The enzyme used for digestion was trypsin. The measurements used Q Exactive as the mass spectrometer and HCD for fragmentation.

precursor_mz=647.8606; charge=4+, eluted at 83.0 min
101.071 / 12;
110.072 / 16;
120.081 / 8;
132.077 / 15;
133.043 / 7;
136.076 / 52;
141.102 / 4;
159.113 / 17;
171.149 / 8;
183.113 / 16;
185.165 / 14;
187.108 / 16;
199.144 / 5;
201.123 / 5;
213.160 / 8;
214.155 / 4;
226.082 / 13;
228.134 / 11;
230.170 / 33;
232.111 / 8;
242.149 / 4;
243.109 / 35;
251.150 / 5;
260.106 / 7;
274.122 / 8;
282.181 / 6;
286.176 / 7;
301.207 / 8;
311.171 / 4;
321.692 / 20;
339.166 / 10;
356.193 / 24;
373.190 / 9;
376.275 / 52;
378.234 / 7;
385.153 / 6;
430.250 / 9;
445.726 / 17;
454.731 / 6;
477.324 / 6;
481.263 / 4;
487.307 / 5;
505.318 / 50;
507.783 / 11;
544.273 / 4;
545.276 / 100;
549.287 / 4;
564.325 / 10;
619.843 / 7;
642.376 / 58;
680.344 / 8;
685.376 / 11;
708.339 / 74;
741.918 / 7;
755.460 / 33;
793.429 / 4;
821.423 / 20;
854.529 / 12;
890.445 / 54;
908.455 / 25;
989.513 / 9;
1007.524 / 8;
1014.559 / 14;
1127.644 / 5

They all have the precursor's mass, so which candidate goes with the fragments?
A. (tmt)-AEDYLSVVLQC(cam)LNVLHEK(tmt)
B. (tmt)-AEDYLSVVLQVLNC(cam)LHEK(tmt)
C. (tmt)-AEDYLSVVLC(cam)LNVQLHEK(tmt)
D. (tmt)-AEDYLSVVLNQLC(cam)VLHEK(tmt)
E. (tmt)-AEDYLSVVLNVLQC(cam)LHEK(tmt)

Pick D, (tmt)-AEDYLSVVLNQLC(cam)VLHEK(tmt). Counting the matched b and y ions gives 16 for A, 15 for B, 15 for C, 20 for D and 15 for E.

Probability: 99%
Interpreted peaks: b3 (545.276), b4 (708.339), y3 (642.376), b6-H2O (890.445), y1 (376.275), imm. Y (136.076), y2 (505.318), NQ internal (243.109), y4 (755.460), cleaved tag (230.170), b6 (908.455), LNQ internal (356.193), y3++ (321.692), b5 (821.423), SV-CO internal (159.113), LS-H2O internal (183.113), SV internal (187.108), imm. H (110.072), VL-CO internal (185.165), y6 (1014.559), y5 (854.529), imm. Q (101.071), y9++ (685.376), LN internal (228.134), y6++ (507.783), y7++ (564.325), b2 (430.250), b7-H2O (989.513), LC(cam)V internal (373.190), VL internal (213.160), C(cam)V-CO internal (232.111), a4 (680.344), b7 (1007.524), LC(cam) internal (274.122), b1 (301.207), VV-CO internal (171.149), y8-NH3++ (619.843), SVV internal (286.176), y10++ (741.918), imm. C(cam) (133.043), C(cam)V internal (260.106), y4++ (378.234), LH internal (251.150), y2-H2O (487.307), y7 (1127.644), VV internal (199.144), LS internal (201.123), QL internal (242.149), a5 (793.429), QL-CO internal (214.155)